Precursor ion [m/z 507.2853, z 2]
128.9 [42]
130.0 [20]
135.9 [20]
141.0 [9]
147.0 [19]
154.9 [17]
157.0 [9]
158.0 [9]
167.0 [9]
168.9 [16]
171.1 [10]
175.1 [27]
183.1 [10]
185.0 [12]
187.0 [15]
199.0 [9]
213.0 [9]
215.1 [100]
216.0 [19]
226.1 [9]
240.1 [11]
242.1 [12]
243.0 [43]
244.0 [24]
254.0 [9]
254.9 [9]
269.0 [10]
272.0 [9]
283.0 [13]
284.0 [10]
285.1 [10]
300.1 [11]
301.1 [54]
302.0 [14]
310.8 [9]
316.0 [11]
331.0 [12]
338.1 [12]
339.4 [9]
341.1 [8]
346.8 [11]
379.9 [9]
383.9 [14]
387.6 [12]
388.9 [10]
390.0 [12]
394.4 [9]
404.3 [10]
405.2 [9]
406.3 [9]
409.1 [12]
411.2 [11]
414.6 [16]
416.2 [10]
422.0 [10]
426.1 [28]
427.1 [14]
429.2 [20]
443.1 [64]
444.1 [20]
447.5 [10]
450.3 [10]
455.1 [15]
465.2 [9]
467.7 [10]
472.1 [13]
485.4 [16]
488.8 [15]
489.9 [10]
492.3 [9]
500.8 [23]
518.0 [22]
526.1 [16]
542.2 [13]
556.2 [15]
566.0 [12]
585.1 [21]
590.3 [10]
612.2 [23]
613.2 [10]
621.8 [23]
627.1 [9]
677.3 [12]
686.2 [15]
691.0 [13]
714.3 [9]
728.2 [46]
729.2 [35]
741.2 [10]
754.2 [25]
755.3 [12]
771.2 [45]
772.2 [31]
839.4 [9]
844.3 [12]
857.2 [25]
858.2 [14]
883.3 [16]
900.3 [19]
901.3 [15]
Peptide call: LEGELK[+43.0058]GPK
Posterior probability: 90%
Theoretical neutral mass: 1012.5553 Da; Matched intensity: 25%; Residues whose order the peaks leave open: G7-P8
Annotated peaks: 128.9 (y1-18), 147.0 (y1), 215.1 (a2), 243.0 (b2), 272.0 (a3), 300.1 (b3), 301.1 (y3), 429.2 (b4), 472.1 (y4), 542.2 (b5), 585.1 (y5), 714.3 (y6), 771.2 (y7), 900.3 (y8)

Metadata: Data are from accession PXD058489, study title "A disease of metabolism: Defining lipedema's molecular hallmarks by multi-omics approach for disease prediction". The sample comes from Homo sapiens. Sample details: run type: fraction series; material: subcutaneous adipose tissue; fraction: gel slice 1. Enzyme used for proteolysis: trypsin. MS instrument: Orbitrap Fusion Lumos. The fragment scans are low resolution (about ±0.5 m/z).